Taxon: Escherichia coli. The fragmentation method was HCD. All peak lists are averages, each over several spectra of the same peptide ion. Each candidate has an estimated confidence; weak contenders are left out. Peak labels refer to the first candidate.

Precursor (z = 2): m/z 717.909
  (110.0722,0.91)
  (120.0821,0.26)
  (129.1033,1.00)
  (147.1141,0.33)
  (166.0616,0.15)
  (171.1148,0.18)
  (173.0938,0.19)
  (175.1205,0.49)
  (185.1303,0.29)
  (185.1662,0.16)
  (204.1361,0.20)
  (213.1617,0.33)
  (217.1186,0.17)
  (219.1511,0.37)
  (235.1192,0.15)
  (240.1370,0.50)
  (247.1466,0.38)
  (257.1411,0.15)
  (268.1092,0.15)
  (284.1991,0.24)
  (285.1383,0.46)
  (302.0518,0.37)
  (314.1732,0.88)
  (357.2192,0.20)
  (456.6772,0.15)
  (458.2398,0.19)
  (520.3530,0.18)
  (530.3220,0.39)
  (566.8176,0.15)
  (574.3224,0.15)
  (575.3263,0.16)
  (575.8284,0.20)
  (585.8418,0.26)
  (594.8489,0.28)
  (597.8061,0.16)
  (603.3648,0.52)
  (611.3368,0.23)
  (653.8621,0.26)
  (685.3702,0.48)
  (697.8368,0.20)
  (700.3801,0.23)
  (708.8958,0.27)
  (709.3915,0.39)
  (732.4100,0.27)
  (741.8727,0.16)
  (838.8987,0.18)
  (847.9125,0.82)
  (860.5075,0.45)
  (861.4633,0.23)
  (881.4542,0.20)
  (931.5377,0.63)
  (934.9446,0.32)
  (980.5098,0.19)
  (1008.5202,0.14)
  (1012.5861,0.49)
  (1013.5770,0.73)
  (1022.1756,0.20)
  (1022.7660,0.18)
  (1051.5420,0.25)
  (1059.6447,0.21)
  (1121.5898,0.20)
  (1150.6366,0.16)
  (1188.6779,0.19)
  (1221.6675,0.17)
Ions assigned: 175.1205 = y1+ | 603.3648 = y5+ | 732.4100 = y6+ | 860.5075 = y7+ | 931.5377 = y8+ | 1059.6447 = y9+ | 530.3220 = y9++ | 1188.6779 = y10+ | 594.8489 = y10++ | 247.1466 = b2+ | 575.3263 = b5+ | 585.8418 = y10-H2O++ | 219.1511 = a2+ | 708.8958 = p-H2O++ | 709.3915 = p-NH3++ | 357.2192 = internal VEK | 120.0821 = immonium F
Best hit: FVEKAKEPALFR (99%)
Modified residues: none
Share of listed intensity explained: 29%
Protein: Ribonuclease R (rnr, P21499)
Position in protein: 473-484
Protein's organism: Escherichia coli
Order taken from the database: F1-V2, P8-F11